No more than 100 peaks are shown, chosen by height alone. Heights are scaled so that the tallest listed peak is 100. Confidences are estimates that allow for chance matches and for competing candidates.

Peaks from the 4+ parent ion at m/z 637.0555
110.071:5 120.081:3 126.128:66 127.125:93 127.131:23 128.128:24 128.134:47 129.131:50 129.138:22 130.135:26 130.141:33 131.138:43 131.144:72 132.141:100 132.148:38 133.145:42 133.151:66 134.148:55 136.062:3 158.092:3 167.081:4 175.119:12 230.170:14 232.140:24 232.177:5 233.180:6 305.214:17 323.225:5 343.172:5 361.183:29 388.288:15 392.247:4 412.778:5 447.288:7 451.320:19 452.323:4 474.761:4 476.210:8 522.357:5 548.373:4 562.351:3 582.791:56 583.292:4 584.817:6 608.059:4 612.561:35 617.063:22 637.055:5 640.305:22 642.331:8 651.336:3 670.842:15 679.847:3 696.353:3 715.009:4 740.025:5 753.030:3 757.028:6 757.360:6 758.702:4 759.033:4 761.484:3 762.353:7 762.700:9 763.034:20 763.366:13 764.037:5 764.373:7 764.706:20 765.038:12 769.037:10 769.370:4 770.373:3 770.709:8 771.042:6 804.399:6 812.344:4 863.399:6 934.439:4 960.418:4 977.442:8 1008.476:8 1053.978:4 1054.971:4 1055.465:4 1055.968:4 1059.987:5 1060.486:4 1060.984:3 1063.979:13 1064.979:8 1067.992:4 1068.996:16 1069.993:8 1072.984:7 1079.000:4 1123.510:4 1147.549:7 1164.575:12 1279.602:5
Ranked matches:
* [TMTpro]-SK[TMTpro]S[Phospho]C[Carbamidomethyl]DDGLNTFRDEGR [0.98]
PTMs: a TMTpro tag on the N-terminus, a TMTpro tag on K2, phosphorylation on S3 and carbamidomethylation on C4
Molecular formula: C89[13C]14H168N27[15N]4O39PS
Theoretical neutral mass: 2544.1925 Da
Intensity explained: 74%
Bond coverage: 8 of 15
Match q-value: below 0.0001
Species: Homo sapiens
Neutral mass: 2544.193 Da
Order taken from the database: S3-D5, G7-R12
Ion assignments:
120.081: F immonium
126.128: reporter
127.125: reporter
127.131: reporter
128.128: reporter
128.134: reporter
129.131: reporter
129.138: reporter
130.135: reporter
130.141: reporter
131.138: reporter
131.144: reporter
132.141: reporter
132.148: reporter
133.145: reporter
133.151: reporter
134.148: reporter
158.092: y1-NH3
175.119: y1
232.140: y2
305.214: whole tag
343.172: y3-H2O
361.183: y3
392.247: b1
412.778: b2++
447.288: b3-H3PO4++
476.210: y4
582.791: y10++
583.292: y10++ isotope
584.817: b5-H3PO4++
612.561: precursor-H3PO4++++
637.055: precursor++++
640.305: y11++
642.331: b6-H3PO4++
670.842: b7-H3PO4++
762.353: y6-NH3
812.344: y14-H3PO4++
863.399: y7-NH3
977.442: y8-NH3
1147.549: y10-NH3
1164.575: y10
1279.602: y11

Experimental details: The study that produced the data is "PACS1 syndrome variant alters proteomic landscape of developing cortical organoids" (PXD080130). Species of origin: Homo sapiens. Conditions of this sample: material: cortical organoids. The protease here was trypsin. Instrument and fragmentation method: Orbitrap Fusion Lumos, HCD.